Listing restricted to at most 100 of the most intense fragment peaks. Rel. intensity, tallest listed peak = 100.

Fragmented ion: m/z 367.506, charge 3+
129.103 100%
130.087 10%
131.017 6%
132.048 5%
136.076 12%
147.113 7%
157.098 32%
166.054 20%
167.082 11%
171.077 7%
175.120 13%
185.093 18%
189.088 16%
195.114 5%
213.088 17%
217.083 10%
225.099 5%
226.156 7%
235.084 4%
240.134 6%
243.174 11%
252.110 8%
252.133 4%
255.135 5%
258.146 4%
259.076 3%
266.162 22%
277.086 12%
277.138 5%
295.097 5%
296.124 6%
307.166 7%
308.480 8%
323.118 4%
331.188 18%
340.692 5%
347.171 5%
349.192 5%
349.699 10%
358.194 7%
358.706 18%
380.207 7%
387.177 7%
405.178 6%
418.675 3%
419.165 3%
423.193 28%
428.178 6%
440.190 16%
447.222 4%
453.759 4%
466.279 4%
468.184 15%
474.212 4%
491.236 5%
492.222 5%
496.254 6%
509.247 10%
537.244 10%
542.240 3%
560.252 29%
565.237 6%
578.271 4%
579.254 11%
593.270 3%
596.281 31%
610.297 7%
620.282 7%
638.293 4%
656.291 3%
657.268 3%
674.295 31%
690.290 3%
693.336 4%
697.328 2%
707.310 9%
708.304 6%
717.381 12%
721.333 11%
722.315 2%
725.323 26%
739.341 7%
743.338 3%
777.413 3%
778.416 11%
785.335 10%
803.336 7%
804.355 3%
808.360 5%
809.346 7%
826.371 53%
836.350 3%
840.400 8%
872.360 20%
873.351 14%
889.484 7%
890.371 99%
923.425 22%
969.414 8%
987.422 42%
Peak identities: 166.054 = y(1) +M[+15.9949]; 295.097 = y(2) +E; 423.193 = y(3) +K; 560.252 = y(4) +H; 674.295 = y(5) +N; 803.336 = y(6) +E; 890.371 = y(7) +S; 987.422 = y(8) +P; 277.086 = y(2)-H2O; 405.178 = y(3)-H2O; 496.254 = y(4)-CH4SO; 542.240 = y(4)-H2O; 610.297 = y(5)-CH4SO; 656.291 = y(5)-H2O; 657.268 = y(5)-NH3; 739.341 = y(6)-CH4SO; 826.371 = y(7)-CH4SO; 872.360 = y(7)-H2O; 873.351 = y(7)-NH3; 923.425 = y(8)-CH4SO; 969.414 = y(8)-H2O; 380.207 = internal-NHK; 428.178 = internal-PSEN; 468.184 = internal-SENH; 509.247 = internal-ENHK; 565.237 = internal-PSENH; 693.336 = internal-PSENHK
Rank 1: LPSENHKEM[+15.9949] (0.99)
Modifications: oxidation on M9
Elemental formula: C45H73N13O17S
Explained intensity: 40%
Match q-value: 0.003
Taxon: Homo sapiens

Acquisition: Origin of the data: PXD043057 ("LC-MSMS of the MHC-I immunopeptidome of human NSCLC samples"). Species of origin: Homo sapiens. Sample details: material: lung tumor tissue; clinical group: non-small cell lung carcinoma; extract: MHC class I immunoprecipitation (W6/32), eluted peptides. No protease was added before measurement. Data were collected on orbitrap.